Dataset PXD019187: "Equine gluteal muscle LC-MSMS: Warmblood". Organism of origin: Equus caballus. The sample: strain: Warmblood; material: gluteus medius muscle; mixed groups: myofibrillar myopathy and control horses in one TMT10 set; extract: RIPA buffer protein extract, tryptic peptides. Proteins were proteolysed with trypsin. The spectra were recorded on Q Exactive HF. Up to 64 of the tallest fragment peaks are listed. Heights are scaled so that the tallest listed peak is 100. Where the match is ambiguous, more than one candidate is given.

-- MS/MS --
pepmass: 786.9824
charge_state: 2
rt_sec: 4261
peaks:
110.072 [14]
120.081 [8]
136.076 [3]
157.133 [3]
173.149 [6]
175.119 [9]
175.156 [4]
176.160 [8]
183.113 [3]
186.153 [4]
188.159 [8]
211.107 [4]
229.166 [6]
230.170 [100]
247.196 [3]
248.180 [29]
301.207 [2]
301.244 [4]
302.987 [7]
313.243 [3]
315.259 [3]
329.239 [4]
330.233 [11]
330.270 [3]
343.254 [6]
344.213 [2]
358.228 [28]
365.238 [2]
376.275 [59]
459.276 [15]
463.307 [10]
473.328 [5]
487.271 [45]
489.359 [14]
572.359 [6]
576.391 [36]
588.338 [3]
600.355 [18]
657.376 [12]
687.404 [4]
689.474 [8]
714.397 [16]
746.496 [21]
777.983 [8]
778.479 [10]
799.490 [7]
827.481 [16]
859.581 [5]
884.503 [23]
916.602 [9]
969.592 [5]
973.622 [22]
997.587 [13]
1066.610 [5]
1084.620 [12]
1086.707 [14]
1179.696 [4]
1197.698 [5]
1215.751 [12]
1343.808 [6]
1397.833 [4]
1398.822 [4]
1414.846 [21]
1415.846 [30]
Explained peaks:
230.170,intact tag
330.233,a1
358.228,b1
365.238,y5-NH3++
376.275,y1
459.276,a2
487.271,b2
489.359,y2
572.359,a3
576.391,y3
600.355,b3
657.376,b4
689.474,y4
714.397,b5
746.496,y5
777.983,precursor-H2O++
778.479,precursor-NH3++
799.490,a6
827.481,b6
859.581,y6
884.503,b7
916.602,y7
969.592,a8
973.622,y8
997.587,b8
1066.610,b9-H2O
1084.620,b9
1086.707,y9
1179.696,b10-H2O
1197.698,b10
1215.751,y10
Best match: [TMT6plex]-QELGGLGISIK[TMT6plex]
Estimated confidence: firm
Molecular formula: C65[13C]8H127N15[15N]2O20
Precursor mass error: -9.5 ppm
Bond coverage: 10 of 10
Taxon: Equus caballus
Stretches of unproven order: none